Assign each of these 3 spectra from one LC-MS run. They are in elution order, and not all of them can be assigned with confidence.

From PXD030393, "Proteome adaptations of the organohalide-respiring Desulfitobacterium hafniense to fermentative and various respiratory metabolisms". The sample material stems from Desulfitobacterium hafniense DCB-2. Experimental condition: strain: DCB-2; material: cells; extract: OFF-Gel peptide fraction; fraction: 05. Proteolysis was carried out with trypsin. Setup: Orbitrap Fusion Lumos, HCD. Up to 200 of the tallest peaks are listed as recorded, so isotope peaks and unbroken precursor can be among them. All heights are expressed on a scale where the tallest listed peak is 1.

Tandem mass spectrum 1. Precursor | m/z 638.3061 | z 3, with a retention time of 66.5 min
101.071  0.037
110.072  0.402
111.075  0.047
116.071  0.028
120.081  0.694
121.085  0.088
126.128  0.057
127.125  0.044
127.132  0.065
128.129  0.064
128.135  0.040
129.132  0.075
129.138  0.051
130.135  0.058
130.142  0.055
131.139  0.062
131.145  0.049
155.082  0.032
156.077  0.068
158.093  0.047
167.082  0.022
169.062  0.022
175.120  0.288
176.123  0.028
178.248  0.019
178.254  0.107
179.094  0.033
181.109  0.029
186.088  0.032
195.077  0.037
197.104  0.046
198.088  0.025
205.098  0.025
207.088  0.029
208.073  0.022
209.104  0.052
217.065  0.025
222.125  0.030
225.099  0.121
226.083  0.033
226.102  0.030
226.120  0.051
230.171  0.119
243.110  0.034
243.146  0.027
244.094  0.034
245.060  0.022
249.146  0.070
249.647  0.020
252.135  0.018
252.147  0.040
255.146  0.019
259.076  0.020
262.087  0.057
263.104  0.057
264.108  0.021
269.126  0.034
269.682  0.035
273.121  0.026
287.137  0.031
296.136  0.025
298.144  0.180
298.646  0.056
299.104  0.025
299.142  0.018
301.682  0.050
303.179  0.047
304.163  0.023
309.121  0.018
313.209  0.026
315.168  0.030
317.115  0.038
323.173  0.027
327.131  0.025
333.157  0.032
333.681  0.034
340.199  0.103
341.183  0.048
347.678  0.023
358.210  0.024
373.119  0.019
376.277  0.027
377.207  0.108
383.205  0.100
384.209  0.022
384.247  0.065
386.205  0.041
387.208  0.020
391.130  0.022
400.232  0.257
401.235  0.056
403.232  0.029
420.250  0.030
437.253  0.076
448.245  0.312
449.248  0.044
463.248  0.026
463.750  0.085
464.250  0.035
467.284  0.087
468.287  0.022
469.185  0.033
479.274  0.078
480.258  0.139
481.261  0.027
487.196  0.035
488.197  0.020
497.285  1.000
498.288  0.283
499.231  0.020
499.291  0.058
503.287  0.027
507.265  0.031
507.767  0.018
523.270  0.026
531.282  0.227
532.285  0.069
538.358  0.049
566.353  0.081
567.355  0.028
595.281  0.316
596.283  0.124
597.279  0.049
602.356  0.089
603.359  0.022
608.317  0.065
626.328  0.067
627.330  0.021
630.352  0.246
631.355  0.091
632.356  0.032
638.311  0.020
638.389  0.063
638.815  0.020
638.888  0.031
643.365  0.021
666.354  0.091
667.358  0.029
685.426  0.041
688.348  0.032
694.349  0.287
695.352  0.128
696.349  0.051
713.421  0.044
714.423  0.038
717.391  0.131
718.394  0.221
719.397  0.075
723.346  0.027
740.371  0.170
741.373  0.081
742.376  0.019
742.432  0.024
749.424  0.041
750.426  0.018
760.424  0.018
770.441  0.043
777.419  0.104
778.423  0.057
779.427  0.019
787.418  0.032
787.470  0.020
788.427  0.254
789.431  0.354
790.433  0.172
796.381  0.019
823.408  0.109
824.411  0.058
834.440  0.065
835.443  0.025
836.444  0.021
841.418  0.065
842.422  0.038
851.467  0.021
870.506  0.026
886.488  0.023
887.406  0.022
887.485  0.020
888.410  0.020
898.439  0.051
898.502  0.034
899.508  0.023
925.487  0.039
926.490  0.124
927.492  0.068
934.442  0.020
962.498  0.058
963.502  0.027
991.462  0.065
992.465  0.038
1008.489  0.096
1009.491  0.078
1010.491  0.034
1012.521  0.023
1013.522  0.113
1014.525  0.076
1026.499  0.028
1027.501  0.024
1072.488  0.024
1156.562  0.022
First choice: [TMT6plex]-M[Dioxidation]AMVFGQM[Oxidation]NEPPGAR (prob. 50%) / [TMT6plex]-MAM[Dioxidation]VFGQM[Oxidation]NEPPGAR (prob. 35%)
The peaks do not settle the modification site.
Species: Desulfitobacterium hafniense
Assigned peaks, taking the likeliest candidate: 175.120 y1, 303.179 y3, 400.232 y4, 497.285 y5, 249.146 y5++, 626.328 y6, 740.371 y7, 887.406 y8, 1072.488 y10, 595.281 b3, 694.349 b4, 841.418 b5, 898.439 b6, 1026.499 b7, 158.093 y1-NH3, 383.205 y4-NH3, 480.258 y5-NH3, 608.317 y6-H2O, 723.346 y7-NH3, 499.231 y9-H2O++, 823.408 b5-H2O, 1008.489 b7-H2O, 666.354 a4, 226.120 internal PGA, 252.135 internal PPG, 323.173 internal PPGA, 333.157 internal FGQ, 373.119 internal M[Oxidation]NE-H2O, 391.130 internal M[Oxidation]NE, 101.071 imm(Q), 120.081 imm(F), 230.171 intact tag, 126.128 tag reporter, 127.125 tag reporter, 127.132 tag reporter, 128.129 tag reporter, 128.135 tag reporter, 129.132 tag reporter, 129.138 tag reporter, 130.135 tag reporter, 130.142 tag reporter, 131.139 tag reporter, 131.145 tag reporter, 121.085 imm(F) iso1, 176.123 y1 iso1, 249.647 y5++ iso1, 384.209 y4-NH3 iso1, 401.235 y4 iso1, 481.261 y5-NH3 iso1, 498.288 y5 iso1, 499.291 y5 iso2, 596.283 b3 iso1, 627.330 y6 iso1, 667.358 a4 iso1, 695.352 b4 iso1, 741.373 y7 iso1, 742.376 y7 iso2, 824.411 b5-H2O iso1, 842.422 b5 iso1, 888.410 y8 iso1, 1009.491 b7-H2O iso1, 1010.491 b7-H2O iso2, 1027.501 b7 iso1

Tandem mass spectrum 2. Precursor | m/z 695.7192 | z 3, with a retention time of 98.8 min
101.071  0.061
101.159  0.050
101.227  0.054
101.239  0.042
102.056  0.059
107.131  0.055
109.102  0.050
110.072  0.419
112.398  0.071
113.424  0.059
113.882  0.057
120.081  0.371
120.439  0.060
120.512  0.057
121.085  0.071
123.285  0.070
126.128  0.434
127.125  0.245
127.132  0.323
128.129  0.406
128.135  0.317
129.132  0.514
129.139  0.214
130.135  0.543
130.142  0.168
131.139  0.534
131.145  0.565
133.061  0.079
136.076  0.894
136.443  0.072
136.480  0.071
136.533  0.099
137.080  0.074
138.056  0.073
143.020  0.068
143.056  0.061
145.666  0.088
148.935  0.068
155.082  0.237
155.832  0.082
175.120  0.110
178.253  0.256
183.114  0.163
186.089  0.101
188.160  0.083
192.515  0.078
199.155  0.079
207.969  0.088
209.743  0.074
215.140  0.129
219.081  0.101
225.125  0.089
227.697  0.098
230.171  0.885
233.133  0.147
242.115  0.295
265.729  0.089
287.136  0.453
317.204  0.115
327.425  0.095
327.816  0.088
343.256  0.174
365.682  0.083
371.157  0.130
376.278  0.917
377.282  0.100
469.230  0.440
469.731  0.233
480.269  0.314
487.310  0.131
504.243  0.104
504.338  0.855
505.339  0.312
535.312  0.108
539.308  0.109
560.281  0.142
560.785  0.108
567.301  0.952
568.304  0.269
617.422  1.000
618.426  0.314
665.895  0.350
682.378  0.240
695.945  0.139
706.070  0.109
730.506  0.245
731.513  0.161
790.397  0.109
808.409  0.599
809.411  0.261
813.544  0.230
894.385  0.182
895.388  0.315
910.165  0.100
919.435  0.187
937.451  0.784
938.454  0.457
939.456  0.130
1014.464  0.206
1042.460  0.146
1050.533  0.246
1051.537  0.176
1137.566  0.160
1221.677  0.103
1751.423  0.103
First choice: [TMT6plex]-SYSP[Oxidation]QEISAM[Oxidation]ILQK[TMT6plex] (prob. 75%) / other (prob. 25%)
Assigned peaks: 376.278 y1, 504.338 y2, 617.422 y3, 730.506 y4, 317.204 b1, 480.269 b2, 567.301 b3, 808.409 b5, 937.451 b6, 1050.533 b7, 1137.566 b8, 487.310 y2-NH3, 813.544 y5-CH4SO, 790.397 b5-H2O, 919.435 b6-H2O, 539.308 a3, 219.081 internal AM[Oxidation], 242.115 internal P[Oxidation]Q, 371.157 internal P[Oxidation]QE, 101.071 imm(Q), 102.056 imm(E), 136.076 imm(Y), 230.171 intact tag, 126.128 tag reporter, 127.125 tag reporter, 127.132 tag reporter, 128.129 tag reporter, 128.135 tag reporter, 129.132 tag reporter, 129.139 tag reporter, 130.135 tag reporter, 130.142 tag reporter, 131.139 tag reporter, 131.145 tag reporter, 377.282 y1 iso1, 505.339 y2 iso1, 568.304 b3 iso1, 618.426 y3 iso1, 731.513 y4 iso1, 809.411 b5 iso1, 938.454 b6 iso1, 939.456 b6 iso2, 1051.537 b7 iso1

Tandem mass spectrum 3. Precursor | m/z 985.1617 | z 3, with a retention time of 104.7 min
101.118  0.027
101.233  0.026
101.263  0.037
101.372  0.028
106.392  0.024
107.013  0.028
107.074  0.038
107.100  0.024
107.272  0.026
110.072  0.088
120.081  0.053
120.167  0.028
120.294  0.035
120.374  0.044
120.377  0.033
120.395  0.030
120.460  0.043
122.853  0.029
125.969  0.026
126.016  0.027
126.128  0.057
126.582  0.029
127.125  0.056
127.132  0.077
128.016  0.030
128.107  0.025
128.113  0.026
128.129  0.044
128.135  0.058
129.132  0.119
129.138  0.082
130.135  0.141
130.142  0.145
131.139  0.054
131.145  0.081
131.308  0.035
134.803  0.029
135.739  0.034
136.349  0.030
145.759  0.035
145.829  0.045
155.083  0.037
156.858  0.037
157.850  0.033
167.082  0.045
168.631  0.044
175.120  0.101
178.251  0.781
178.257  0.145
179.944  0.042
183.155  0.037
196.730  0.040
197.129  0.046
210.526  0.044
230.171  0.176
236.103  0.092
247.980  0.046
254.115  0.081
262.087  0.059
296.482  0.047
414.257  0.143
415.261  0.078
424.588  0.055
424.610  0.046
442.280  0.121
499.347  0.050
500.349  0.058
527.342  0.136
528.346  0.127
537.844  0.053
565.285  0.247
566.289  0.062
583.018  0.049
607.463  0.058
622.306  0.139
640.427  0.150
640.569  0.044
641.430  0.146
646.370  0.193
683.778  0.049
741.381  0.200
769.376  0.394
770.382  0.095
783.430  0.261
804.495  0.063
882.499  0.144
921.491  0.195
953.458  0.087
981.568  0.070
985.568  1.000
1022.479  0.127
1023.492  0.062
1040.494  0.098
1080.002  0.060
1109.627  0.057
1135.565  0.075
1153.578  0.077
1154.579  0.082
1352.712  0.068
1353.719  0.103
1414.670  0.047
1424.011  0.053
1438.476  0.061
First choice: [TMT6plex]-GYN[Deamidated]GFPSSLC[Carbamidomethyl]TSVNEQVVHGFPGLR as its M+1 isotope (prob. 90%)
PTMs: a TMT 6/10/11-plex tag on the N-terminus, deamidation on N3 and carbamidomethylation on C10 | Theoretical neutral mass: 2951.4439 Da | Share of listed intensity explained: 44% | Bond coverage: 15 of 24 | Species: Desulfitobacterium hafniense | Residues the ladder does not order: G1-N3, P6-S7, C10-T11, S12-V13, N14-E15, G20-F21, P22-L24
Assigned peaks: 175.120 y1, 442.280 y4, 646.370 y6, 783.430 y7, 882.499 y8, 981.568 y9, 1109.627 y10, 1352.712 y12, 565.285 b3, 622.306 b4, 769.376 b5, 953.458 b7, 1040.494 b8, 1153.578 b9, 1414.670 b11, 1022.479 b8-H2O, 1135.565 b9-H2O, 741.381 a5, 110.072 imm(H), 120.081 imm(F), 230.171 intact tag, 126.128 tag reporter, 127.125 tag reporter, 127.132 tag reporter, 128.129 tag reporter, 128.135 tag reporter, 129.132 tag reporter, 129.138 tag reporter, 130.135 tag reporter, 130.142 tag reporter, 131.139 tag reporter, 131.145 tag reporter, 566.289 b3 iso1, 770.382 b5 iso1, 1154.579 b9 iso1, 1353.719 y12 iso1